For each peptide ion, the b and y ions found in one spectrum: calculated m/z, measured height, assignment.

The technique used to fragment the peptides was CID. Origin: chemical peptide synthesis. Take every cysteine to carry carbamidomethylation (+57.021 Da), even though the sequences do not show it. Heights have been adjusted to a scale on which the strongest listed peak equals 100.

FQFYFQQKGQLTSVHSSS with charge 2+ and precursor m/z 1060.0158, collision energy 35
> 417.173 78 "y4"
> 423.203 30 "b3"
> 473.235 2 "y9++"
> 501.746 2 "y10++"
> 516.241 14 "y5"
> 586.266 28 "b4"
> 603.273 43 "y6"
> 704.321 54 "y7"
> 708.359 9 "b11++"
> 733.334 17 "b5"
> 767.386 15 "y14++"
> 802.399 7 "b13++"
> 817.405 52 "y8"
> 848.918 17 "y15++"
> 851.933 12 "b14++"
> 861.393 29 "b6"
> 945.464 15 "y9"
> 986.482 24 "y17++"
> 989.452 66 "b7"
> 1002.485 100 "y10"
> 1117.547 23 "b8"
> 1130.580 53 "y11"
> 1174.568 11 "b9"
> 1258.639 23 "y12"
> 1302.627 34 "b10"
> 1386.697 25 "y13"
> 1415.711 59 "b11"
> 1516.758 50 "b12"
> 1533.766 40 "y14"
> 1603.790 14 "b13"
> 1696.829 13 "y15"
> 1702.859 65 "b14"
> 1843.897 8 "y16"

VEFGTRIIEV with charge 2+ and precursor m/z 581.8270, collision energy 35
> 229.118 60 "b2"
> 247.129 16 "y2"
> 315.203 1 "y5++"
> 345.682 1 "b6++"
> 360.213 8 "y3"
> 376.187 6 "b3"
> 402.224 2 "b7++"
> 433.208 1 "b4"
> 458.766 12 "b8++"
> 467.771 27 "y8++"
> 473.297 8 "y4"
> 523.287 100 "b9++"
> 532.293 5 "y9++"
> 534.256 2 "b5"
> 629.398 4 "y5"
> 690.357 7 "b6"
> 730.446 4 "y6"
> 787.467 16 "y7"
> 803.441 23 "b7"
> 916.525 93 "b8"
> 934.536 55 "y8"
> 1045.568 13 "b9"
> 1063.578 1 "y9"

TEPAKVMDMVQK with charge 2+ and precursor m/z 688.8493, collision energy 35
> 231.098 2 "b2"
> 275.171 2 "y2"
> 328.150 1 "b3"
> 374.240 1 "y3"
> 376.177 1 "y6++"
> 379.199 1 "b7++"
> 399.187 1 "b4"
> 436.713 1 "b8++"
> 489.759 6 "y8++"
> 502.233 2 "b9++"
> 505.280 17 "y4"
> 525.278 4 "y9++"
> 527.282 1 "b5"
> 551.767 1 "b10++"
> 573.804 100 "y10++"
> 620.307 3 "y5"
> 626.351 4 "b6"
> 638.325 1 "y11++"
> 751.348 9 "y6"
> 757.391 2 "b7"
> 850.416 13 "y7"
> 872.418 16 "b8"
> 978.511 5 "y8"
> 1003.459 1 "b9"
> 1049.548 2 "y9"
> 1102.527 3 "b10"
> 1146.601 10 "y10"
> 1230.586 3 "b11"

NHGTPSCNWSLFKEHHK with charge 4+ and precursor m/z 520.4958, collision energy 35
> 147.113 1 "y1"
> 155.069 1 "b3++"
> 184.096 1 "y4+++"
> 211.119 3 "y3++"
> 252.109 20 "b2"
> 254.119 11 "b5++"
> 275.640 7 "y4++"
> 275.817 7 "y6+++"
> 284.172 5 "y2"
> 297.635 34 "b6++"
> 309.131 5 "b3"
> 313.512 4 "y7+++"
> 377.650 13 "b7++"
> 404.549 9 "y9+++"
> 410.178 55 "b4"
> 413.222 6 "y6++"
> 421.231 5 "y3"
> 434.672 16 "b8++"
> 442.563 14 "y10+++"
> 469.764 9 "y7++"
> 495.907 43 "y11+++"
> 510.570 10 "b13+++"
> 513.280 91 "y8++"
> 527.712 5 "b9++"
> 550.273 3 "y4"
> 553.584 3 "b14+++"
> 557.268 62 "y13+++"
> 571.228 2 "b10++"
> 594.263 15 "b6"
> 599.271 6 "b15+++"
> 606.320 70 "y9++"
> 609.958 9 "y15+++"
> 627.770 4 "b11++"
> 644.957 11 "b16+++"
> 655.644 11 "y16+++"
> 663.341 83 "y10++"
> 678.368 6 "y5"
> 701.304 5 "b12++"
> 743.356 100 "y11++"
> 754.294 5 "b7"
> 765.351 2 "b13++"
> 786.872 20 "y12++"
> 825.437 2 "y6"
> 829.873 4 "b14++"
> 835.399 5 "y13++"
> 868.337 6 "b8"
> 885.923 2 "y14++"
> 914.433 1 "y15++"
> 938.521 1 "y7"
> 982.963 1 "y16++"
> 1025.553 1 "y8"
> 1054.416 1 "b9"

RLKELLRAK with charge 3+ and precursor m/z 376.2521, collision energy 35
> 147.113 12 "y1"
> 187.629 1 "y3++"
> 218.150 4 "y2"
> 244.171 5 "y4++"
> 264.169 37 "b4++"
> 270.192 34 "b2"
> 300.713 100 "y5++"
> 320.711 43 "b5++"
> 365.235 51 "y6++"
> 374.251 1 "y3"
> 398.287 71 "b3"
> 429.282 6 "y7++"
> 455.303 23 "b7++"
> 485.824 6 "y8++"
> 487.335 80 "y4"
> 490.822 50 "b8++"
> 527.330 38 "b4"
> 600.419 36 "y5"
> 640.414 3 "b5"
> 729.462 8 "y6"
> 753.498 1 "b6"
> 857.557 2 "y7"

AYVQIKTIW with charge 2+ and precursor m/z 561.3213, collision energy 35
> 205.097 40 "y1"
> 235.108 15 "b2"
> 274.166 1 "y4++"
> 318.181 3 "y2"
> 334.176 11 "b3"
> 352.211 1 "b6++"
> 394.737 1 "y6++"
> 402.734 1 "b7++"
> 419.229 2 "y3"
> 444.271 26 "y7++"
> 459.276 5 "b8++"
> 462.235 5 "b4"
> 525.803 3 "y8++"
> 547.324 22 "y4"
> 575.319 9 "b5"
> 660.408 18 "y5"
> 703.414 2 "b6"
> 788.466 27 "y6"
> 804.461 6 "b7"
> 887.535 18 "y7"
> 917.545 100 "b8"
> 1050.598 1 "y8"

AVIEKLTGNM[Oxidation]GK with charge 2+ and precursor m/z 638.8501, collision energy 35
> 204.134 3 "y2"
> 284.197 13 "b3"
> 312.145 1 "y6++"
> 327.713 1 "b6++"
> 351.170 5 "y3"
> 378.237 1 "b7++"
> 413.239 21 "b4"
> 432.734 12 "y8++"
> 463.769 1 "b9++"
> 465.213 11 "y4"
> 497.255 14 "y9++"
> 522.234 68 "y5"
> 537.287 1 "b10++"
> 541.334 10 "b5"
> 553.797 100 "y10++"
> 603.332 8 "y11++"
> 623.282 73 "y6"
> 654.419 33 "b6"
> 736.366 78 "y7"
> 755.466 26 "b7"
> 812.488 5 "b8"
> 864.461 40 "y8"
> 926.531 2 "b9"
> 993.503 26 "y9"
> 1073.566 3 "b10"
> 1106.587 12 "y10"
> 1130.587 2 "b11"

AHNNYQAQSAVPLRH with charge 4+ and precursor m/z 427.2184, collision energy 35
> 156.077 1 "y1"
> 207.799 1 "y5+++"
> 209.103 1 "b2"
> 213.135 1 "y3++"
> 219.098 1 "b4++"
> 231.478 1 "y6+++"
> 260.489 1 "y7+++"
> 261.661 29 "y4++"
> 300.630 18 "b5++"
> 303.175 6 "y8+++"
> 311.195 3 "y5++"
> 312.178 1 "y2"
> 323.146 1 "b3"
> 326.854 11 "y9+++"
> 346.714 5 "y6++"
> 364.659 30 "b6++"
> 369.540 10 "y10+++"
> 390.230 21 "y7++"
> 400.178 21 "b7++"
> 437.189 10 "b4"
> 454.259 30 "y8++"
> 461.909 1 "y12+++"
> 464.207 4 "b8++"
> 489.778 100 "y9++"
> 499.923 2 "y13+++"
> 507.723 5 "b9++"
> 517.599 1 "b14+++"
> 522.315 29 "y4"
> 543.242 9 "b10++"
> 545.610 8 "y14+++"
> 553.807 58 "y10++"
> 592.776 4 "b11++"
> 600.253 8 "b5"
> 621.383 2 "y5"
> 635.339 1 "y11++"
> 641.302 1 "b12++"
> 692.360 1 "y12++"
> 692.420 1 "y6"
> 697.844 1 "b13++"
> 728.311 5 "b6"
> 749.381 1 "y13++"
> 775.895 1 "b14++"
> 779.452 1 "y7"
> 799.348 1 "b7"
> 907.511 1 "y8"
> 927.407 1 "b8"
> 1085.476 1 "b10"
> 1184.544 1 "b11"

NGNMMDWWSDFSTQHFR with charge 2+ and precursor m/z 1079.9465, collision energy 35
> 322.187 5 "y2"
> 417.155 4 "b4"
> 459.246 22 "y3"
> 519.244 1 "y8++"
> 548.196 2 "b5"
> 587.305 4 "y4"
> 655.799 2 "y10++"
> 663.223 11 "b6"
> 688.353 3 "y5"
> 748.839 9 "y11++"
> 775.385 12 "y6"
> 806.352 6 "y12++"
> 849.302 8 "b7"
> 871.873 11 "y13++"
> 919.357 2 "b15++"
> 922.453 6 "y7"
> 937.393 19 "y14++"
> 992.891 3 "b16++"
> 1022.925 15 "y16++"
> 1035.381 13 "b8"
> 1037.480 31 "y8"
> 1122.413 4 "b9"
> 1124.512 100 "y9"
> 1237.440 1 "b10"
> 1310.591 73 "y10"
> 1384.509 9 "b11"
> 1471.541 2 "b12"
> 1496.671 69 "y11"
> 1572.588 1 "b13"
> 1611.698 30 "y12"
> 1700.647 4 "b14"
> 1742.738 13 "y13"
> 1837.706 9 "b15"
> 1873.778 1 "y14"
> 1984.774 9 "b16"

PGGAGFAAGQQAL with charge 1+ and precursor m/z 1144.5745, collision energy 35
> 340.162 1 "b5"
> 459.256 8 "y4"
> 487.230 12 "b6"
> 516.278 3 "y5"
> 558.267 27 "b7"
> 587.315 7 "y6"
> 629.304 36 "b8"
> 658.352 20 "y7"
> 686.326 11 "b9"
> 805.420 6 "y8"
> 814.384 55 "b10"
> 862.442 13 "y9"
> 933.479 4 "y10"
> 942.443 75 "b11"
> 990.500 23 "y11"
> 1013.480 100 "b12"
> 1047.522 9 "y12"

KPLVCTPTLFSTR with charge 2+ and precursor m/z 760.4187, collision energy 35
> 226.155 4 "b2"
> 276.167 5 "y2"
> 339.239 5 "b3"
> 350.197 1 "b6++"
> 363.199 6 "y3"
> 411.229 1 "y7++"
> 438.307 20 "b4"
> 449.247 1 "b8++"
> 461.753 1 "y8++"
> 505.789 1 "b9++"
> 510.267 7 "y4"
> 579.323 1 "b10++"
> 591.303 3 "y10++"
> 598.338 11 "b5"
> 622.839 1 "b11++"
> 623.351 4 "y5"
> 647.845 3 "y11++"
> 673.363 2 "b12++"
> 696.371 81 "y12++"
> 699.386 18 "b6"
> 724.399 11 "y6"
> 796.439 1 "b7"
> 821.452 66 "y7"
> 897.486 2 "b8"
> 922.499 41 "y8"
> 1010.570 5 "b9"
> 1082.530 100 "y9"
> 1157.639 6 "b10"
> 1181.598 67 "y10"
> 1244.671 3 "b11"
> 1294.682 32 "y11"
> 1345.718 4 "b12"
> 1391.735 19 "y12"